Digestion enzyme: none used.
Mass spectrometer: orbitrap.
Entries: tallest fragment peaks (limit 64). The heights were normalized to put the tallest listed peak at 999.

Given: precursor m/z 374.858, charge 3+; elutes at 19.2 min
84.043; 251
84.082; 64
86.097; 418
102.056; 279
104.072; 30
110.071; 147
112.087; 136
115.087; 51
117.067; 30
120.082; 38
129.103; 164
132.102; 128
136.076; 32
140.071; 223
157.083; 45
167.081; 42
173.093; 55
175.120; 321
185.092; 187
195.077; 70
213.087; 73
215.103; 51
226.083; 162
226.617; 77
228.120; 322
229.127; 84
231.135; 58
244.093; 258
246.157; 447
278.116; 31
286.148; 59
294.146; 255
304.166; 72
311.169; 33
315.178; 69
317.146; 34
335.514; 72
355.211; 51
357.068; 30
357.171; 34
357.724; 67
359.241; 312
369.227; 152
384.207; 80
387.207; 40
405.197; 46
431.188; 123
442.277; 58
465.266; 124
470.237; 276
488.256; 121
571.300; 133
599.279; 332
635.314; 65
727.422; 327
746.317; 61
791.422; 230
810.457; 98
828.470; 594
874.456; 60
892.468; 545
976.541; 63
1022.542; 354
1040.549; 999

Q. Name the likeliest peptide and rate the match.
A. ETTREM[Oxidation]IAR - 0.99

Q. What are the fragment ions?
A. 175.120 (y1); 246.157 (y2); 359.241 (y3); 635.314 (y5); 791.422 (y6); 892.468 (y7); 229.127 (y2-NH3); 442.277 (y4-CH4SO); 727.422 (y6-CH4SO); 387.207 (y6-H2O 2+); 828.470 (y7-CH4SO); 874.456 (y7-H2O); 213.087 (b2-H2O); 470.237 (b4-H2O); 599.279 (b5-H2O); 746.317 (b6-H2O); 102.056 (a1); 84.043 (Imm-E-H2O); 86.097 (Imm-L/I); 112.087 (Imm-R-NH3)